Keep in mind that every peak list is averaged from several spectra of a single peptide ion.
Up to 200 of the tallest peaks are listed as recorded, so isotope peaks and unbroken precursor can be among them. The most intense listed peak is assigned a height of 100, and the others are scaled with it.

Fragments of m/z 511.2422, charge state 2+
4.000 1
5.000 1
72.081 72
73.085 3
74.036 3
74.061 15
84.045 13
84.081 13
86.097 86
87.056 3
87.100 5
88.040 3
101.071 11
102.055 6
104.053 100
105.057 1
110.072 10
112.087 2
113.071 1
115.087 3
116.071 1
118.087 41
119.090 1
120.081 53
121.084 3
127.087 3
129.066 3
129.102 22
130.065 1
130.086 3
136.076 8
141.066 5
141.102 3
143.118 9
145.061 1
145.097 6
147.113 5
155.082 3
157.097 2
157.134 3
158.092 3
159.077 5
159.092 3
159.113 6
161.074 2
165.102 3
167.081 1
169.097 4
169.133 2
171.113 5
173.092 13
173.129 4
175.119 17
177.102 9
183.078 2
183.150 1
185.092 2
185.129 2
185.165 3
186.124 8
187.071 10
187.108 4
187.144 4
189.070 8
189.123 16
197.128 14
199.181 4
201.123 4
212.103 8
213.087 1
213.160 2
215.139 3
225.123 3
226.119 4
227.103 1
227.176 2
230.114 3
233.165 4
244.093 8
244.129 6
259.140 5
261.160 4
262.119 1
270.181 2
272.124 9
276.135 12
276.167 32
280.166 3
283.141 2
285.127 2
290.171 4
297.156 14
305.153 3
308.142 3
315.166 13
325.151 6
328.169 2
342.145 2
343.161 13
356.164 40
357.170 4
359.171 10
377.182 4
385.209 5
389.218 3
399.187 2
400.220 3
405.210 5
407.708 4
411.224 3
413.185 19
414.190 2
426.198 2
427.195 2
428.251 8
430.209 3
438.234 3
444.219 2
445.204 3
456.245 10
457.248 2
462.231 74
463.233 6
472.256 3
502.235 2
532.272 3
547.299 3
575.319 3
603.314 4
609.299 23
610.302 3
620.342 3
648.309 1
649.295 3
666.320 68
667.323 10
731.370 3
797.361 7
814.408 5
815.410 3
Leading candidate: Q(pyro)LMGFGETR
Confidence in the match: near certain, 99%
Lower-ranked matches: none
Mods: cyclisation to pyroglutamate on Q1
Formula: C44H68N12O14S
Monoisotopic mass: 1020.4699 Da
Protein match: Glutamate synthase [NADPH] small chain (gltD, P09832)
Residues: 270-278
Protein's organism: Escherichia coli
Order not shown by the fragments: Q1-L2
Peak annotations: 74.061 (imm. T), 84.045 (a1), 86.097 (imm. L/I), 87.100 (imm. L/I 13C), 102.055 (imm. E), 104.053 (imm. M), 105.057 (imm. M 13C), 112.087 (imm. R-NH3), 120.081 (imm. F), 121.084 (imm. F 13C), 158.092 (y1-NH3), 159.077 (GE-CO internal), 161.074 (MG-CO internal), 175.119 (y1), 187.071 (GE internal), 189.070 (MG internal), 197.128 (a2), 225.123 (b2), 259.140 (y2-NH3), 262.119 (GFG internal), 276.167 (y2), 305.153 (y5++), 325.151 (y6-NH3++), 328.169 (a3), 356.164 (b3), 357.170 (b3 13C), 399.187 (y7++), 405.210 (y3), 413.185 (b4), 414.190 (b4 13C), 444.219 (y4-H2O), 445.204 (y4-NH3), 462.231 (y4), 463.233 (y4 13C), 502.235 (p-H2O++), 609.299 (y5), 610.302 (y5 13C), 648.309 (y6-H2O), 649.295 (y6-NH3), 666.320 (y6), 667.323 (y6 13C), 797.361 (y7)

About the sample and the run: Material from Escherichia coli was analysed. Ions fragmented via HCD.